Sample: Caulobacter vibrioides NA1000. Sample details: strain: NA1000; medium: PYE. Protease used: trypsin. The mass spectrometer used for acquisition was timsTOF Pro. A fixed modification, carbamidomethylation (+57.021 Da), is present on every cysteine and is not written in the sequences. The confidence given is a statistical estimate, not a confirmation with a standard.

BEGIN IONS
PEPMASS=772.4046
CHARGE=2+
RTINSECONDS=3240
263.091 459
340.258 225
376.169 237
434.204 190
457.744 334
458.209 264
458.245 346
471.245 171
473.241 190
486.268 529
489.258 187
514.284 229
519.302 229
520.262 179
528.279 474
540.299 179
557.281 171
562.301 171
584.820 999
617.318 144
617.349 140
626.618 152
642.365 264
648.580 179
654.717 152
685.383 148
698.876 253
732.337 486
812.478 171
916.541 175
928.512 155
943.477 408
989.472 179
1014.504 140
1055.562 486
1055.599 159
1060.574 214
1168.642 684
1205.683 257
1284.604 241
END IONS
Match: SKGNVMDPLILIDE
Conf.: secure
Mods: none | Elemental formula: C67H114N16O23S | Explained intensity: 50% | Protein's organism: Caulobacter vibrioides | Observed mass: 1542.795 Da | Termini: one end was not made by the enzyme
Fragment assignments:
263.09: y_2
376.17: y_3
489.26: y_4
812.48: y_7
486.27: b_5
617.32: b_6
732.34: b_7
1055.56: b_10
528.28: b_10++
1168.64: b_11
584.82: b_11++
698.88: b_13++
471.25: y_4-H2O
340.26: internal LIL